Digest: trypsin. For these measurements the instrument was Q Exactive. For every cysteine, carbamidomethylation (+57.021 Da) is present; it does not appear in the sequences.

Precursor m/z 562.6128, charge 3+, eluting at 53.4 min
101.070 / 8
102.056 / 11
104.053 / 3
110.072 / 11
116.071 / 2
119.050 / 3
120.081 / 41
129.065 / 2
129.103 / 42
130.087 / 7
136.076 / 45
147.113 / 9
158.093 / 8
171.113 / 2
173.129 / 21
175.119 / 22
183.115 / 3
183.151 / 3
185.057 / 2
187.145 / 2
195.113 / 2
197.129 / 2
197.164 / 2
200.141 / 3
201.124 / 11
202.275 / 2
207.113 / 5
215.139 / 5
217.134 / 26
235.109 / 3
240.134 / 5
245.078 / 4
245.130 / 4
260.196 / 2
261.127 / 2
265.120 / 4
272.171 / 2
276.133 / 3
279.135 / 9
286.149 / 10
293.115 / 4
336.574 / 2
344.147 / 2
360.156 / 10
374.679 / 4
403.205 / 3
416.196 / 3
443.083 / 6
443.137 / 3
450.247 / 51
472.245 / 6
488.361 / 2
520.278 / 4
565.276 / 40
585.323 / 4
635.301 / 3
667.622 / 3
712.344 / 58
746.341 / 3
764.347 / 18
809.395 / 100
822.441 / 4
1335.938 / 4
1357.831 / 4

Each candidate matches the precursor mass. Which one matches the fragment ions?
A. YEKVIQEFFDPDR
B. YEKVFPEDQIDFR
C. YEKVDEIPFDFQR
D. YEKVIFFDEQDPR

Best fit: C
The number of matched b and y ions is 3 for A, 3 for B, 9 for C and 4 for D.

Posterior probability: 99%
Ions assigned: 101.070 (Imm-Q), 102.056 (Imm-E), 120.081 (Imm-F), 136.076 (Imm-Y), 158.093 (y1-NH3), 175.119 (y1), 217.134 (int PF-CO), 245.078 (int DE), 245.130 (int PF), 265.120 (a2), 276.133 (int FQ), 286.149 (y2-NH3), 293.115 (b2), 344.147 (int VDE), 360.156 (int PFD), 403.205 (b3-H2O), 450.247 (y3), 472.245 (int EKVD), 520.278 (b4), 565.276 (y4), 635.301 (b5), 712.344 (y5), 746.341 (b6-H2O), 764.347 (b6), 809.395 (y6)